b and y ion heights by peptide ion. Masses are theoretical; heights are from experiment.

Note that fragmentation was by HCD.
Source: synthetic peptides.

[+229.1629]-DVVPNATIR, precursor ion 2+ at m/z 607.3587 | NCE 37
Masse 175.119 Int. 39 y(1), Masse 288.203 Int. 5 y(2), Masse 345.197 Int. 44 b(1), Masse 389.251 Int. 3 y(3), Masse 444.266 Int. 45 b(2), Masse 460.288 Int. 6 y(4), Masse 543.334 Int. 100 b(3), Masse 574.331 Int. 3 y(5)
Masse 671.383 Int. 43 y(6), Masse 754.430 Int. 27 b(5), Masse 770.452 Int. 20 y(7), Masse 825.467 Int. 24 b(6), Masse 869.520 Int. 58 y(8), Masse 926.514 Int. 12 b(7)

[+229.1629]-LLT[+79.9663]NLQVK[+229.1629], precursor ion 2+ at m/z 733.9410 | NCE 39
Masse 343.254 Int. 100 b(1), Masse 376.276 Int. 76 y(1), Masse 456.338 Int. 36 b(2), Masse 475.344 Int. 38 y(2), Masse 603.403 Int. 25 y(3), Masse 716.487 Int. 13 y(4), Masse 830.530 Int. 17 y(5)

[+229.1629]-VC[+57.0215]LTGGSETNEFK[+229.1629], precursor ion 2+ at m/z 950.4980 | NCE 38
Masse 329.239 Int. 100 b(1), Masse 376.276 Int. 84 y(1), Masse 489.269 Int. 90 b(2), Masse 523.344 Int. 56 y(2), Masse 602.353 Int. 31 b(3), Masse 652.387 Int. 15 y(3), Masse 703.401 Int. 22 b(4), Masse 760.422 Int. 11 b(5)
Masse 766.430 Int. 12 y(4), Masse 817.444 Int. 9 b(6), Masse 867.477 Int. 13 y(5), Masse 904.476 Int. 8 b(7), Masse 996.520 Int. 5 y(6), Masse 1033.519 Int. 10 b(8), Masse 1083.552 Int. 4 y(7), Masse 1134.566 Int. 4 b(9)
Masse 1140.573 Int. 6 y(8), Masse 1197.595 Int. 12 y(9), Masse 1248.609 Int. 5 b(10), Masse 1298.643 Int. 10 y(10), Masse 1377.652 Int. 6 b(11), Masse 1411.727 Int. 3 y(11), Masse 1524.720 Int. 2 b(12), Masse 1571.757 Int. 5 y(12)

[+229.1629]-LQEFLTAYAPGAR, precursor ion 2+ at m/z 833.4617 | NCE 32
Masse 175.119 Int. 54 y(1), Masse 246.156 Int. 3 y(2), Masse 303.178 Int. 4 y(3), Masse 343.254 Int. 100 b(1), Masse 400.230 Int. 62 y(4), Masse 600.355 Int. 68 b(3), Masse 634.331 Int. 20 y(6), Masse 705.368 Int. 28 y(7)
Masse 747.424 Int. 54 b(4), Masse 806.416 Int. 52 y(8), Masse 860.508 Int. 45 b(5), Masse 919.500 Int. 40 y(9), Masse 961.556 Int. 33 b(6), Masse 1032.593 Int. 51 b(7), Masse 1066.568 Int. 61 y(10), Masse 1195.656 Int. 85 b(8)
Masse 1266.693 Int. 70 b(9), Masse 1323.669 Int. 82 y(12), Masse 1491.804 Int. 16 b(12)

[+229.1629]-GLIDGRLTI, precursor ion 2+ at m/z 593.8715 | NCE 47
Masse 132.102 Int. 12 y(1), Masse 233.150 Int. 33 y(2), Masse 287.192 Int. 53 b(1), Masse 346.234 Int. 2 y(3), Masse 400.276 Int. 100 b(2), Masse 421.258 Int. 25 b(6)++, Masse 477.800 Int. 1 b(7)++, Masse 502.335 Int. 3 y(4)
Masse 513.360 Int. 47 b(3), Masse 528.324 Int. 2 b(8)++, Masse 559.356 Int. 79 y(5), Masse 628.387 Int. 75 b(4), Masse 674.383 Int. 8 y(6), Masse 685.408 Int. 19 b(5), Masse 787.467 Int. 6 y(7)

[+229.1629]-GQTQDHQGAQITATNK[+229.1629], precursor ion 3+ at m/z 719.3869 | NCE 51
Masse 287.192 Int. 22 b(1), Masse 376.276 Int. 18 y(1), Masse 415.250 Int. 37 b(2), Masse 448.725 Int. 15 b(6)++, Masse 490.319 Int. 13 y(2), Masse 512.754 Int. 8 b(7)++, Masse 516.298 Int. 26 b(3), Masse 541.265 Int. 6 b(8)++
Masse 576.783 Int. 1 b(9)++, Masse 591.366 Int. 11 y(3), Masse 644.357 Int. 24 b(4), Masse 662.403 Int. 9 y(4), Masse 759.383 Int. 100 b(5), Masse 763.451 Int. 6 y(5), Masse 876.535 Int. 1 y(6), Masse 896.442 Int. 7 b(6)

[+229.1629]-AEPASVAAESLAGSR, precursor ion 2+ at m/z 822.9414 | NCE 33
Masse 175.119 Int. 19 y(1), Masse 301.207 Int. 38 b(1), Masse 430.250 Int. 100 b(2), Masse 590.326 Int. 25 y(6), Masse 598.340 Int. 12 b(4), Masse 685.372 Int. 12 b(5), Masse 784.440 Int. 12 b(6), Masse 855.477 Int. 12 b(7)
Masse 861.442 Int. 19 y(9), Masse 1047.543 Int. 12 y(11), Masse 1055.557 Int. 12 b(9), Masse 1215.633 Int. 81 y(13), Masse 1344.675 Int. 12 y(14)

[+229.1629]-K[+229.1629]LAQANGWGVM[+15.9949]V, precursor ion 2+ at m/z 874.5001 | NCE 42
Masse 265.122 Int. 62 y(2), Masse 542.848 Int. 90 b(6)++, Masse 571.358 Int. 100 b(7)++, Masse 587.428 Int. 79 b(1), Masse 664.398 Int. 20 b(8)++, Masse 692.909 Int. 61 b(9)++, Masse 700.512 Int. 39 b(2), Masse 771.549 Int. 34 b(3)
Masse 899.608 Int. 46 b(4), Masse 970.645 Int. 18 b(5), Masse 1084.688 Int. 30 b(6), Masse 1141.709 Int. 28 b(7), Masse 1327.789 Int. 5 b(8), Masse 1384.810 Int. 7 b(9)

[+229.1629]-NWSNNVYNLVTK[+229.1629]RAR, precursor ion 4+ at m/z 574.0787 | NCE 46
Masse 175.119 Int. 32 y(1), Masse 246.156 Int. 11 y(2), Masse 320.549 Int. 1 y(6)+++, Masse 344.213 Int. 100 b(1), Masse 358.243 Int. 2 y(7)+++, Masse 380.261 Int. 2 y(4)++, Masse 396.258 Int. 2 y(8)+++, Masse 430.785 Int. 6 y(5)++
Masse 450.612 Int. 3 y(9)+++, Masse 480.319 Int. 11 y(6)++, Masse 530.292 Int. 51 b(2), Masse 536.861 Int. 12 y(7)++, Masse 593.883 Int. 24 y(8)++, Masse 617.324 Int. 41 b(3), Masse 675.414 Int. 25 y(9)++, Masse 724.949 Int. 3 y(10)++
Masse 731.367 Int. 52 b(4), Masse 781.970 Int. 2 y(11)++, Masse 845.410 Int. 38 b(5), Masse 860.563 Int. 2 y(5), Masse 944.479 Int. 3 b(6)

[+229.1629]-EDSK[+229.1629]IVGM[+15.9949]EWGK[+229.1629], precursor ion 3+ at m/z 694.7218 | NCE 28
Masse 359.213 Int. 15 b(1), Masse 376.276 Int. 14 y(1), Masse 433.297 Int. 46 y(2), Masse 459.768 Int. 25 b(4)++, Masse 474.240 Int. 64 b(2), Masse 516.310 Int. 57 b(5)++, Masse 561.272 Int. 4 b(3), Masse 565.845 Int. 100 b(6)++
Masse 594.355 Int. 32 b(7)++, Masse 619.377 Int. 42 y(3), Masse 667.873 Int. 15 b(8)++, Masse 732.394 Int. 32 b(9)++, Masse 748.419 Int. 21 y(4), Masse 804.963 Int. 28 y(10)++, Masse 825.434 Int. 10 b(10)++, Masse 862.476 Int. 7 y(11)++
Masse 952.476 Int. 17 y(6), Masse 1051.544 Int. 4 y(7)

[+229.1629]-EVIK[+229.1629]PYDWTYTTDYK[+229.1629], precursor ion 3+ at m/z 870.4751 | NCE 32
Masse 359.213 Int. 10 b(1), Masse 376.276 Int. 13 y(1), Masse 458.281 Int. 8 b(2), Masse 464.815 Int. 24 b(4)++, Masse 513.342 Int. 1 b(5)++, Masse 539.339 Int. 37 y(2), Masse 571.365 Int. 7 b(3), Masse 594.873 Int. 7 b(6)++
Masse 652.387 Int. 100 b(7)++, Masse 654.366 Int. 8 y(3), Masse 745.426 Int. 12 b(8)++, Masse 755.414 Int. 11 y(4), Masse 795.950 Int. 20 b(9)++, Masse 856.461 Int. 18 y(5), Masse 877.482 Int. 11 b(10)++, Masse 928.006 Int. 7 b(11)++
Masse 928.623 Int. 3 b(4), Masse 978.530 Int. 1 b(12)++, Masse 1019.525 Int. 13 y(6), Masse 1020.030 Int. 7 y(12)++, Masse 1036.043 Int. 21 b(13)++, Masse 1076.572 Int. 5 y(13)++, Masse 1117.575 Int. 2 b(14)++, Masse 1120.572 Int. 9 y(7)
Masse 1126.106 Int. 5 y(14)++, Masse 1303.766 Int. 4 b(7), Masse 1306.652 Int. 21 y(8), Masse 1421.679 Int. 3 y(9), Masse 1681.795 Int. 7 y(11)

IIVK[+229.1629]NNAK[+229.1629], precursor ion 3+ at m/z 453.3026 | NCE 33
Masse 227.175 Int. 43 b(2), Masse 376.276 Int. 100 y(1), Masse 447.313 Int. 63 y(2), Masse 516.832 Int. 68 y(5)++, Masse 561.356 Int. 24 y(3), Masse 566.366 Int. 75 y(6)++, Masse 622.908 Int. 12 y(7)++, Masse 675.399 Int. 33 y(4)

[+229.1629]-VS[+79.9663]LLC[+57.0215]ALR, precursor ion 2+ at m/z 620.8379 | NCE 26
Masse 175.119 Int. 100 y(1), Masse 288.203 Int. 18 y(2), Masse 329.239 Int. 55 b(1), Masse 359.240 Int. 33 y(3), Masse 496.237 Int. 52 b(2), Masse 519.271 Int. 61 y(4), Masse 609.321 Int. 14 b(3), Masse 632.355 Int. 41 y(5)
Masse 722.405 Int. 36 b(4), Masse 745.439 Int. 91 y(6), Masse 882.436 Int. 11 b(5), Masse 912.437 Int. 8 y(7), Masse 953.473 Int. 16 b(6), Masse 1066.557 Int. 17 b(7)

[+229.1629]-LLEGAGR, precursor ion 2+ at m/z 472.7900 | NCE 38
Masse 175.119 Int. 100 y(1), Masse 232.140 Int. 9 y(2), Masse 303.178 Int. 5 y(3), Masse 343.254 Int. 78 b(1), Masse 360.199 Int. 100 y(4), Masse 456.338 Int. 44 b(2), Masse 489.242 Int. 31 y(5), Masse 585.381 Int. 49 b(3)
Masse 602.326 Int. 50 y(6), Masse 642.402 Int. 76 b(4), Masse 713.440 Int. 44 b(5)